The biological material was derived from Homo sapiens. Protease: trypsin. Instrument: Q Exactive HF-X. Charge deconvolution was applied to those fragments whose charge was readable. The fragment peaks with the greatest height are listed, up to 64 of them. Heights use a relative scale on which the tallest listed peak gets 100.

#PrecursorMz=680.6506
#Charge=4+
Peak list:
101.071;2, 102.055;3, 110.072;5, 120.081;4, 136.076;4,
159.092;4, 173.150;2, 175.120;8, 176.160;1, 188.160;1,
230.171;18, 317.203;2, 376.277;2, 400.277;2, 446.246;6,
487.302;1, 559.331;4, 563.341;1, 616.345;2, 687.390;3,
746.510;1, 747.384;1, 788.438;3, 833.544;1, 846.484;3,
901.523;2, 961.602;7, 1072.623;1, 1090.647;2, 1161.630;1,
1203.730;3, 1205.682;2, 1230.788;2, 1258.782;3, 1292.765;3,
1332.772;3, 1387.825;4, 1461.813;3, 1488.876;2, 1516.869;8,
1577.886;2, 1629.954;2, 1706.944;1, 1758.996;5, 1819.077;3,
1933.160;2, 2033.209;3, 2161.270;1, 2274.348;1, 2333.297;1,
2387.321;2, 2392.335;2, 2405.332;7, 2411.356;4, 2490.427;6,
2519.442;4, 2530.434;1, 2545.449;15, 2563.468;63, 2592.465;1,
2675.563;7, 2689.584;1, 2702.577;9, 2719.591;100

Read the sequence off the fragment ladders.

The precursor sits at m/z 680.6506 with charge 4+, so the neutral mass is 2718.573 Da.

The y ladder begins at 19.018 (water plus a proton) and is read from the C-terminus:
y1 175.120: +156.102 = R
y? 746.510: +571.390 = an unassigned stretch
y? 833.544: +87.034 = S
y? 961.602: +128.058 = Q
y? 1090.647: +129.045 = E
y? 1203.730: +113.083 = L/I
y? 1332.772: +129.042 = E
y? 1461.813: +129.041 = E
y? 1819.077: +357.264 = K(+229.16)
y? 2033.209: +214.132 = a gap that fits L/I + T (order open)
y? 2161.270: +128.061 = Q
y? 2274.348: +113.078 = L/I
Subtract the last y ion from the whole peptide (MH+): 445.23 = a gap that fits D + T, or E + S, after taking off the terminal +229.16 (order open)

Beginning at a proton (1.007), read the b ions from the N-terminus:
b1 317.203: +316.196 = S with the terminal +229.16
b2 446.246: +129.043 = E
b3 559.331: +113.085 = L/I
b4 687.390: +128.059 = Q
b5 788.438: +101.048 = T
b6 901.523: +113.085 = L/I
b7 1258.782: +357.259 = K(+229.16)
b8 1387.825: +129.043 = E
b9 1516.869: +129.044 = E
b10 1629.954: +113.085 = L/I
b11 1758.996: +129.042 = E

Putting the steps together: [TMT6plex]-SELQTLK[TMT6plex]EELEQS<gap 571.390>R. This is not a full sequence. Each L may be isoleucine.

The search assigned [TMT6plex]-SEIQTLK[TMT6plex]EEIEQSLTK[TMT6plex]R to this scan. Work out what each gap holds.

LTK[TMT6plex] accounts for the 571.390 gap (calc. 571.390).
Peptide mass: 2718.574 Da (calculated).

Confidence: 99%
Peak annotations:
2719.591 prec
230.171 whole tag
1516.869 b9
175.120 y1
961.602 y6
446.246 b2
1758.996 b11
1387.825 b8
559.331 b3
2033.209 y13
687.390 b4
102.055 immonium E
1332.772 y9
1819.077 y11
1461.813 y10
1203.730 y8
1258.782 b7
788.438 b5
1090.647 y7
1230.788 a7
101.071 immonium Q
1629.954 b10
901.523 b6
317.203 b1
1488.876 a9
833.544 y5
746.510 y4
2274.348 y15
2161.270 y14